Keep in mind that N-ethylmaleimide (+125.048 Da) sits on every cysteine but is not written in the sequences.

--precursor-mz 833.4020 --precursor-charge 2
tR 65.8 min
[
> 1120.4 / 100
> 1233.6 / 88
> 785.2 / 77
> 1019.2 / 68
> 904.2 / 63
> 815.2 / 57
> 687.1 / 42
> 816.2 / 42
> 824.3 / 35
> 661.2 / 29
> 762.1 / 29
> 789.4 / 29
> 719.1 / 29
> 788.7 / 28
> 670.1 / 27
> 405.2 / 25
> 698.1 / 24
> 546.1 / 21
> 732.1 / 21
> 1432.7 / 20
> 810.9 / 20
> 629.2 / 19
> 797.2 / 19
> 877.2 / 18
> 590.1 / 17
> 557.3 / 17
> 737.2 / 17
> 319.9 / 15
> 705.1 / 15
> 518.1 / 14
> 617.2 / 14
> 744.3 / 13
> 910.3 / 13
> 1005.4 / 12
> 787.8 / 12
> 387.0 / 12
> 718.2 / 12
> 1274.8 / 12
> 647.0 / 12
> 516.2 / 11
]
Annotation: y5+ = 590.1; y6+ = 661.2; y7+ = 732.1; y8+ = 789.4; y9+ = 904.2; y10+ = 1019.2; y11+ = 1120.4; y12+ = 1233.6; y12++ = 617.2; b3+ = 319.9; b5+ = 546.1; b6+ = 647.0; b7+ = 762.1; b8+ = 877.2; b10+ = 1005.4; b6-H2O+ = 629.2; b7-H2O+ = 744.3; a5+ = 518.1; p-H2O++ = 824.3
Interpretation: FDGILTDN(+0.98)GAANLESK
Confidence: 99%
Mods: deamidation on N8
Chemical formula: C71H112N18O28
Precursor mass error: +0.1 ppm
Neutral mass: 1664.789 Da

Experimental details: Digested with trypsin. The spectra come from Orbitrap Fusion Lumos, and fragmentation was by CID. Fragment masses are of low resolution, good to about 0.5 m/z.